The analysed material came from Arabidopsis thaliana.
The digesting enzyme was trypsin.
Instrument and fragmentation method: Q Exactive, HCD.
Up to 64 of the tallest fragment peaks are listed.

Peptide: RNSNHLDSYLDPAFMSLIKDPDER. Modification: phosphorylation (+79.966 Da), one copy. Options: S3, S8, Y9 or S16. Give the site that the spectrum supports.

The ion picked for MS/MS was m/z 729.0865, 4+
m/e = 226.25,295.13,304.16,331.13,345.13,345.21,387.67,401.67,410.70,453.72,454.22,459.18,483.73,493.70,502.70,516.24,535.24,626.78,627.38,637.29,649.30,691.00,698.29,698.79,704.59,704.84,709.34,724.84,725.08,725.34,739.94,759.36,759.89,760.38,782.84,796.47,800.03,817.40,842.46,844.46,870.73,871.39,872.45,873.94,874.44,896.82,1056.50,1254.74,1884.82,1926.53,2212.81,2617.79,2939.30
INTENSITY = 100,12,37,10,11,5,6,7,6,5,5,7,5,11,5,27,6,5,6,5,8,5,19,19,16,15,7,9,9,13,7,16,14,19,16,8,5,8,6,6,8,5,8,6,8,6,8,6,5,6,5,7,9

The signal assigned to b(5)++ at 345.13, b(7)++ at 459.18 and y(18)++ at 1056.50 is compatible with S3 and not with S8. With the modification on S3 there is a fit to b(5)++ at 345.13, b(7)++ at 459.18 and y(18)++ at 1056.50; with it on Y9 there is not. The site that agrees with b(5)++ at 345.13, b(11)++ at 698.29 and y(13)++ at 759.89 is S3 and not S16. Position of the modification: S3. Written out: RNS[+79.9663]NHLDSYLDPAFMSLIKDPDER.

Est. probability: 0.99
Explained peaks:
y(2) 304.16
y(4) 516.24
y(6) 759.36
y(7) 872.45
y(13)++ 759.89
y(14)++ 817.40
y(15)++ 873.94
y(18)++ 1056.50
b(5)++ 345.13
b(6)++ 401.67
b(7)++ 459.18
b(8)++ 502.70
b(11)++ 698.29
b(20)+++ 800.03
b(22)+++ 870.73
b(4)-H3PO4 454.22
b(8)-H3PO4++ 453.72
b(8)-H2O++ 493.70
b(9)-H3PO4++ 535.24
b(11)-H3PO4++ 649.30
parent-H3PO4++++ 704.59
parent-NH3++++ 724.84
b(11)++ M+1 698.79
parent-H3PO4++++ M+1 704.84
parent-NH3++++ M+1 725.08
parent-NH3++++ M+2 725.34
y(13)++ M+1 760.38
y(15)++ M+1 874.44